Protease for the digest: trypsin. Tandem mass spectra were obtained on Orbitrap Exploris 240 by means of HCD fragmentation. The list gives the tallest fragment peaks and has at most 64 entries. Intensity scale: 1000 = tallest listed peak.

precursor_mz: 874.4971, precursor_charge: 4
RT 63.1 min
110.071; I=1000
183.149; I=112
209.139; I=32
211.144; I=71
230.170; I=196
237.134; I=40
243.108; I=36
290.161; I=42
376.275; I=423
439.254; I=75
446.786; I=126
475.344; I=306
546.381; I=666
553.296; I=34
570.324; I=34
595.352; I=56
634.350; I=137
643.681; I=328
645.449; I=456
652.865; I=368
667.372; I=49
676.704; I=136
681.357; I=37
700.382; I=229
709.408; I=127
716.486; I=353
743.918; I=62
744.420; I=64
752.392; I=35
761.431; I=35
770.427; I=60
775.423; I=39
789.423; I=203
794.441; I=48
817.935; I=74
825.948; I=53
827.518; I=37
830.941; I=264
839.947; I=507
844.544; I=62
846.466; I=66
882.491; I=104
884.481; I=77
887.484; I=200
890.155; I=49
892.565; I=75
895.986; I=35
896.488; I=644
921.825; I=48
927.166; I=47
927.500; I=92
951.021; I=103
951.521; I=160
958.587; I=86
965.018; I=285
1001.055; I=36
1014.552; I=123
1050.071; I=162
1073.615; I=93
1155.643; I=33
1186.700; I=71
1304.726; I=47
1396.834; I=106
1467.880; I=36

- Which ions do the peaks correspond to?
  m/z 110.07: imm(H)
m/z 546.38: y3
m/z 896.49: b12^2
m/z 839.95: b11^2
m/z 645.45: y4
m/z 376.28: y1
m/z 652.87: b8^2
m/z 716.49: y5
m/z 643.68: b13^3
m/z 475.34: y2
m/z 965.02: b13^2
m/z 830.94: b11-H2O^2
m/z 700.38: b15^3
m/z 789.42: b10^2
m/z 887.48: b12-H2O^2
m/z 230.17: tag ion
m/z 1050.07: b15^2
m/z 676.70: b14^3
m/z 709.41: b9^2
m/z 446.79: b4^2
m/z 1014.55: b14^2
m/z 183.15: internal PI-CO
m/z 1396.83: y11
m/z 1073.62: y8
m/z 927.50: b21^3 M+1
m/z 958.59: y7
m/z 884.48: b20^3
m/z 892.57: b4
m/z 439.25: internal PILD
m/z 1186.70: y9
m/z 211.14: internal PI
m/z 846.47: b19^3
m/z 844.54: y6
m/z 770.43: b17^3
m/z 595.35: b7^2
m/z 927.17: b21^3
m/z 1304.73: b8
m/z 237.13: internal HV
m/z 827.52: y6-NH3
m/z 681.36: internal PILDNQ
m/z 1467.88: y12
m/z 243.11: internal NQ
m/z 553.30: internal PILDN
m/z 209.14: internal HV-CO

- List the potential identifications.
  [TMT6plex]-ASFK[TMT6plex]PAEDLC[Carbamidomethyl]TLHVAPILDNQAVAVK[TMT6plex]
Reliability: 0.99
Could also be: nothing close

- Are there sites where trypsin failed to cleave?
  None.

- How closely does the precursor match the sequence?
  That is an error of +0.5 ppm, since the calculated m/z is 874.4967.

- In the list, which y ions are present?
  y1, y2, y3, y4, y5, y6, y7, y8, y9, y11 and y12.

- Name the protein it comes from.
  Podocalyxin (Podxl, Q9R0M4), residues 331 to 356.